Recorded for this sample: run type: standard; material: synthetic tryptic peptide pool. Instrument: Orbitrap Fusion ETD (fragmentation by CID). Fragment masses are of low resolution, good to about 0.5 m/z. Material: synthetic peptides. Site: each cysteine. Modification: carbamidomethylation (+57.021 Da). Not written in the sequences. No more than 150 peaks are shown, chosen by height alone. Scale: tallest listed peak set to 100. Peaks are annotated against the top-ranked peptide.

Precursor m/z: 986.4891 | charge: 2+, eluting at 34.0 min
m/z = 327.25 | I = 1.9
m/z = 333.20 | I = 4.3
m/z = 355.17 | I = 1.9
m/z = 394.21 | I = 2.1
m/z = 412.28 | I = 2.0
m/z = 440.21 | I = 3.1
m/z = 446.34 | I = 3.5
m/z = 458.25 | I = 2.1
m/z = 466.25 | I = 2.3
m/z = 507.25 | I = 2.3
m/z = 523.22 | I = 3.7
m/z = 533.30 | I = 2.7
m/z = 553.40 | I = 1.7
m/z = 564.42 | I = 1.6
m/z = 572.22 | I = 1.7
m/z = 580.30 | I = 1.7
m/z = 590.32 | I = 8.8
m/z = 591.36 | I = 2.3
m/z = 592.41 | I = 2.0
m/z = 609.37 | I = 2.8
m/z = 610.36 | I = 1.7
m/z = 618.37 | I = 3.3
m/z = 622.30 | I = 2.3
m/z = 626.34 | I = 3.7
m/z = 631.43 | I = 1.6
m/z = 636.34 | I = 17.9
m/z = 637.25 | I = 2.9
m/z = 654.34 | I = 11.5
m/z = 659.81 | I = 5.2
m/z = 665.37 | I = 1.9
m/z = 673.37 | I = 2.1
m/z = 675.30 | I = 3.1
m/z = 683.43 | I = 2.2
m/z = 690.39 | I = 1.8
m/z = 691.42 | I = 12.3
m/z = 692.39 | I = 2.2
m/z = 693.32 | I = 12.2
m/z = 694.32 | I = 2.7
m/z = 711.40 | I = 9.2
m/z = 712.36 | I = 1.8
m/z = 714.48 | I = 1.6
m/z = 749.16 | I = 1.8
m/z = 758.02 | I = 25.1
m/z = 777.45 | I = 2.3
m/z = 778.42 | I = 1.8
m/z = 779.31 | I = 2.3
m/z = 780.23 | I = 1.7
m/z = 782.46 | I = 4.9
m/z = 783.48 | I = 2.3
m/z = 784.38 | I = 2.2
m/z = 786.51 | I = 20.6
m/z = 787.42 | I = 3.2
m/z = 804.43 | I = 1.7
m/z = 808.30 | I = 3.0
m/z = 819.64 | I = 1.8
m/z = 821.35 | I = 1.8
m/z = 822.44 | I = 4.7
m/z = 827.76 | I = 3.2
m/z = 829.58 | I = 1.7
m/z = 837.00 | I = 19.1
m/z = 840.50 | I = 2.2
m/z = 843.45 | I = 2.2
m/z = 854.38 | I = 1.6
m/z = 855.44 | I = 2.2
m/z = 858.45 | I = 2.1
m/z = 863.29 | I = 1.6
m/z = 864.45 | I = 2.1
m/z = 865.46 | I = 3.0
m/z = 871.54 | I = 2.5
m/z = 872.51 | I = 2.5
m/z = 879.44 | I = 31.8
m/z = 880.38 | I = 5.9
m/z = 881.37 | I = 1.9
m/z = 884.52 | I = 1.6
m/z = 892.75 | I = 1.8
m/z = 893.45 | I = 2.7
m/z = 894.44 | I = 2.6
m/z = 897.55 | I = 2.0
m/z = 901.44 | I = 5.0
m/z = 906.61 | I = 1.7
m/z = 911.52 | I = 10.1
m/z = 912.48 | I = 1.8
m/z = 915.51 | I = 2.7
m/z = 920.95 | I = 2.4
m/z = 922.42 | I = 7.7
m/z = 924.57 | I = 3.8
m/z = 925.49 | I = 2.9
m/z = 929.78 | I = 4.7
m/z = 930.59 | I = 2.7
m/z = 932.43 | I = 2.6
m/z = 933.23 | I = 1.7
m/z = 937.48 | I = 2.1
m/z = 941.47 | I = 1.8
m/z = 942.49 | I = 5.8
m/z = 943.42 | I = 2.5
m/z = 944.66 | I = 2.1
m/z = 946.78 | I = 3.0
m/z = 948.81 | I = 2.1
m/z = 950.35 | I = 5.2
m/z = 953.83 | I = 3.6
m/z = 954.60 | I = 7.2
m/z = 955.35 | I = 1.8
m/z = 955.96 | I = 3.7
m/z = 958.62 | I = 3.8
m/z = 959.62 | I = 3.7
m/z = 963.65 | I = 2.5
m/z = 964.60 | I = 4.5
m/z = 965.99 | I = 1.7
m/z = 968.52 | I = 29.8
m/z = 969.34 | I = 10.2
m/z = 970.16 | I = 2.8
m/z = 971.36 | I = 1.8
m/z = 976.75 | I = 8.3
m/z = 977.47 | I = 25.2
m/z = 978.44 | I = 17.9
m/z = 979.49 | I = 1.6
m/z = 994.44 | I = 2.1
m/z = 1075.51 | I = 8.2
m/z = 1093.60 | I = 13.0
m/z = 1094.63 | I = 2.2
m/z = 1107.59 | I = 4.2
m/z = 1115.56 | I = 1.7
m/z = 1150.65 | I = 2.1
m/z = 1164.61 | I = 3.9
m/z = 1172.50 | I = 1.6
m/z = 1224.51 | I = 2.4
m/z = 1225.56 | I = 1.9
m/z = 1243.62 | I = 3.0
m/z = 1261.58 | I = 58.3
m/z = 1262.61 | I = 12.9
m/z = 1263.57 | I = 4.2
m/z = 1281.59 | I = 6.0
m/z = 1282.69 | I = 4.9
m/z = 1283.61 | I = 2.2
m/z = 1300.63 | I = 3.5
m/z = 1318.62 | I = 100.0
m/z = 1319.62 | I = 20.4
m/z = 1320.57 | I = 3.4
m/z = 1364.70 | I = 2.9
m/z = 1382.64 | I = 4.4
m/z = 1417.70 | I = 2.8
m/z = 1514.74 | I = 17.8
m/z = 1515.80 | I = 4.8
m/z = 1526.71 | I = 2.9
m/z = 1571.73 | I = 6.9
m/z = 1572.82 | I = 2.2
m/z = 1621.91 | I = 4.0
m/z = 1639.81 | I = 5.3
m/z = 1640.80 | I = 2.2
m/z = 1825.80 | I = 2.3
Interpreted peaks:
* 333.20 = y3+
* 446.34 = y4+
* 533.30 = y5+
* 590.32 = y6+
* 691.42 = y7+
* 822.44 = y8+
* 879.44 = y9+
* 1107.59 = y11+
* 1164.61 = y12+
* 1261.58 = y13+
* 1318.62 = y14+
* 659.81 = y14++
* 893.45 = y19++
* 654.34 = b7+
* 711.40 = b8+
* 865.46 = b10+
* 994.44 = b11+
* 1093.60 = b12+
* 1150.65 = b13+
* 1281.59 = b14+
* 1382.64 = b15+
* 1526.71 = b17+
* 1639.81 = b18+
* 1825.80 = b20+
* 673.37 = y7-H2O+
* 1243.62 = y13-H2O+
* 1300.63 = y14-H2O+
* 523.22 = b6-H2O+
* 636.34 = b7-H2O+
* 693.32 = b8-H2O+
* 1075.51 = b12-H2O+
* 1364.70 = b15-H2O+
* 626.34 = a7+
* 683.43 = a8+
* 977.47 = p-H2O++
* 591.36 = y6+ isotope
* 637.25 = b7-H2O+ isotope
* 692.39 = y7+ isotope
* 694.32 = b8-H2O+ isotope
* 712.36 = b8+ isotope
* 880.38 = y9+ isotope
* 1094.63 = b12+ isotope
* 1262.61 = y13+ isotope
* 1282.69 = b14+ isotope
* 1319.62 = y14+ isotope
* 1640.80 = b18+ isotope
Ranking:
1. GETGPVLGPGEVGMTGSIGEK (moderate)
Neutral mass: 1970.964 Da